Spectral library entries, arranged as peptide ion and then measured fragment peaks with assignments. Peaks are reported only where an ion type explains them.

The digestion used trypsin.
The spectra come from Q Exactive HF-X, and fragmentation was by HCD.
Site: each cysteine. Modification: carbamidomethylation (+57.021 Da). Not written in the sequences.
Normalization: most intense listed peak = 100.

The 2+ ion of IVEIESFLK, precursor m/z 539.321
102.057; 3 <imm. E>
120.083; 4 <imm. F>
129.104; 5 <y1-H2O>
130.088; 3 <y1-NH3>
147.115; 7 <y1>
185.168; 100 <a2>
199.075; 1 <internal ES-H2O>
201.126; 18 <internal VE-CO>
213.163; 36 <b2>
215.142; 4 <internal EI-CO>
217.085; 1 <internal ES>
225.126; 4 <internal EI-H2O>
229.122; 9 <internal VE>
235.112; 2 <internal SF>
242.190; 1 <y2-H2O>
243.137; 5 <internal EI>
260.201; 7 <y2>
312.159; 2 <internal IES-H2O>
330.174; 1 <internal IES>
342.207; 7 <b3>
346.144; 3 <internal ESF-H2O>
348.196; 1 <internal SFL>
354.171; 3 <internal EIE-H2O>
364.155; 3 <internal ESF>
372.183; 2 <internal EIE>
407.271; 6 <y3>
477.241; 3 <internal IESF>
494.304; 16 <y4>
605.333; 3 <y5-H2O>
623.349; 14 <y5>
736.434; 21 <y6>
847.467; 12 <y7-H2O>
865.478; 71 <y7>
964.548; 21 <y8>
P(correct): 99%

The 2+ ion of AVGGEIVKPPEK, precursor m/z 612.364
102.057; 7 <imm. E>
129.104; 100 <y1-H2O>
130.089; 12 <y1-NH3>
143.120; 81 <a2>
147.115; 22 <y1>
171.115; 38 <b2>
228.138; 6 <b3>
228.174; 11 <internal VK>
244.096; 15 <internal GGE>
343.166; 7 <internal VGGE>
357.181; 13 <internal GGEI>
373.216; 7 <y3>
386.209; 5 <a5>
414.204; 13 <b5>
452.257; 7 <y4-H2O>
470.268; 91 <y4>
498.798; 10 <y9++>
527.306; 52 <y10++>
576.840; 10 <y11++>
598.365; 27 <y5>
626.366; 6 <b7>
697.436; 34 <y6>
810.518; 25 <y7>
939.557; 7 <y8>
996.579; 6 <y9>
1053.610; 51 <y10>
P(correct): 99%

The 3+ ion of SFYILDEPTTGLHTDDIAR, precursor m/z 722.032
110.073; 10 <imm. H>
120.083; 11 <imm. F>
136.078; 100 <imm. Y>
175.122; 18 <y1>
185.131; 9 <internal IA>
199.183; 13 <internal IL-CO>
201.126; 24 <internal LD-CO>
207.116; 78 <a2>
227.178; 9 <internal IL>
229.121; 22 <internal LD>
235.111; 60 <b2>
249.163; 42 <internal YI-CO>
277.158; 20 <internal YI>
342.208; 20 <internal ILD>
358.166; 9 <internal LDE>
359.245; 17 <y3>
398.176; 71 <b3>
511.257; 13 <b4>
549.787; 11 <y10++>
639.833; 8 <y12-H2O++>
640.332; 9 <y12-NH3++>
648.840; 74 <y12++>
690.351; 18 <y6>
704.356; 35 <y13-H2O++>
713.362; 13 <y13++>
770.876; 28 <y14++>
827.416; 66 <y7>
875.442; 10 <y16-NH3++>
883.964; 11 <y16++>
1098.564; 11 <y10>
1296.673; 23 <y12>
P(correct): 99%